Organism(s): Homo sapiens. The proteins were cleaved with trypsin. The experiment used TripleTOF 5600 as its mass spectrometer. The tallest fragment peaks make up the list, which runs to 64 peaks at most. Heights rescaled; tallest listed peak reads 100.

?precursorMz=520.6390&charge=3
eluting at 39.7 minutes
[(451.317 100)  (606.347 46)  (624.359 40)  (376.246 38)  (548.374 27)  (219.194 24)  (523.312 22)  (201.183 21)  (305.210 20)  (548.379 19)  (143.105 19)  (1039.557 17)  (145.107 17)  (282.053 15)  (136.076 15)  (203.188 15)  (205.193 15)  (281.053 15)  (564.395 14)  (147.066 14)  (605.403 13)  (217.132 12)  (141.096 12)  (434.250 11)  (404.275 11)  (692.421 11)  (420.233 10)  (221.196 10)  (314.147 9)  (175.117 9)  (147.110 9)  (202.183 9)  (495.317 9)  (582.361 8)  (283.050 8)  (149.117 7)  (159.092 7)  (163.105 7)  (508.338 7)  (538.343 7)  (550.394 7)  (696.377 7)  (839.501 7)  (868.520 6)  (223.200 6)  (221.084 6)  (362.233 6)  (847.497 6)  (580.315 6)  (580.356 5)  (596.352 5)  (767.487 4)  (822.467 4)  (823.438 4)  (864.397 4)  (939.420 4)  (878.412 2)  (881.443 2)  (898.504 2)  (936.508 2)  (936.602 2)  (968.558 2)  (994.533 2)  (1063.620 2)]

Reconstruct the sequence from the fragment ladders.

Since the precursor at m/z 520.6390 has charge 3+, its neutral mass is 1558.895 Da.

y ladder from the C-terminus, baseline water + proton = 19.018:
y1 451.317: +432.299 = K(+304.21)
y2 548.374: +97.057 = P
y3 605.403: +57.029 = G
y4 692.421: +87.018 = S
y5 839.501: +147.080 = F
Remainder from the last y ion to MH+: 720.40 = an open gap

b series, N-terminal residue first, counted from a proton (1.007):
b1 376.246: +375.239 = A with the terminal +304.21
b2 523.312: +147.066 = F
b3 624.359: +101.047 = T

Joining the ladders at b 624.359 and y 839.501: 97.05 = P

Answer: the peptide is [+304.2054]-AFTPFSGPK[+304.2054], with calculated mass 1558.897 Da.

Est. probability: 99%
Annotation: 451.32: y1+, 548.37: y2+, 605.40: y3+, 692.42: y4+, 839.50: y5+, 376.25: b1+, 523.31: b2+, 624.36: b3+, 822.47: y5-NH3+, 606.35: b3-H2O+, 994.53: b7-H2O+, 495.32: a2+, 305.21: cleaved tag